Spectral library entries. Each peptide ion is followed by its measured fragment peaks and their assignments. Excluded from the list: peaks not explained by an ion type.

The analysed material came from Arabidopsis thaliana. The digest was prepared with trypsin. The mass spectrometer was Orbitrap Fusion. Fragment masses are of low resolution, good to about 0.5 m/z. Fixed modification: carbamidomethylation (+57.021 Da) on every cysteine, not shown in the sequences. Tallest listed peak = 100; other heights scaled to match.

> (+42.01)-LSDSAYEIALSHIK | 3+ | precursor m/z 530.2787
128.2 53 a1
136.2 54 imm Y
147.2 21 y1
215.2 23 a2
243.2 30 b2
334.7 35 y6++
358.2 16 b3
391.4 21 y7++
397.4 21 y3
427.2 36 b4-H2O
484.3 38 y4
498.3 51 b5-H2O
516.3 41 b5
597.4 51 y5
668.5 100 y6
669.5 45 y6 13C
674.1 18 y12++
679.3 26 b6
717.5 22 y13++
781.5 44 y7
782.5 20 y7 13C
808.3 29 b7
809.3 15 b7 13C
910.6 23 y8
911.6 11 y8 13C
1073.6 8 y9
1144.7 3 y10
1145.8 2 y10 13C
1231.7 1 y11
Probability correct: 90%